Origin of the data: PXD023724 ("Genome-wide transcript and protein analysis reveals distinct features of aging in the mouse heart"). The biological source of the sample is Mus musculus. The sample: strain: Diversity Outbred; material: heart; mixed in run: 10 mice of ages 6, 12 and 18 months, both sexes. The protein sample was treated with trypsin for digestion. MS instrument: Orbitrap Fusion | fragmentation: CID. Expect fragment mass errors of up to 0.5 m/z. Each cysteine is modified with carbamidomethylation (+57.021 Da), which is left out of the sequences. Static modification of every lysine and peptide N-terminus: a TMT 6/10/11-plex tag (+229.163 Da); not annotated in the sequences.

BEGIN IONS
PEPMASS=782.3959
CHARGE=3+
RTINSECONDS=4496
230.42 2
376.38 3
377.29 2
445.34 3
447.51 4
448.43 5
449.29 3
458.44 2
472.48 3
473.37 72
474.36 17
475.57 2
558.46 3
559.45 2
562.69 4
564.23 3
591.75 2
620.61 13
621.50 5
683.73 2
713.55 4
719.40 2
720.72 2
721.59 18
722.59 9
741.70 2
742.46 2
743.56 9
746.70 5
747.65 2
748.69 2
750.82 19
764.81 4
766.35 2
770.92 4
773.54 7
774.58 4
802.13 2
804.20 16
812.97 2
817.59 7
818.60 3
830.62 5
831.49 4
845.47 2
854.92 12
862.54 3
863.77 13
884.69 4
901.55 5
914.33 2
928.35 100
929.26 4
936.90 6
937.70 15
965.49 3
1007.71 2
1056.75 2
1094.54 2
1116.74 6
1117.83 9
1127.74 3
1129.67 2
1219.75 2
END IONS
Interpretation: SQLGQSPEACSSYTFPK
P(correct): 0.99
Molecular formula: C97[13C]8H163N23[15N]2O33S
Error: -5.0 ppm
Cleavages seen: 11 of 16
Source protein: Enoyl-CoA delta isomerase 2 (Eci2, Q9WUR2)
Residues: 270-286
Residues whose order the peaks leave open: S1-Q2, G4-Q5, P7-E8, C10-S12
Peak assignments: b15-18^2 at 928.35; y2 at 473.37; y4 at 721.59; y2 iso1 at 474.36; b13-18^2 at 804.20; y3 at 620.61; b14^2 at 863.77; b5 at 743.56; y4 iso1 at 722.59; y3 iso1 at 621.50; b6 at 830.62; y5 at 884.69; b3 at 558.46; y1 at 376.38; b2 at 445.34; b9 at 1127.74; y12^2 at 802.13; b8 at 1056.75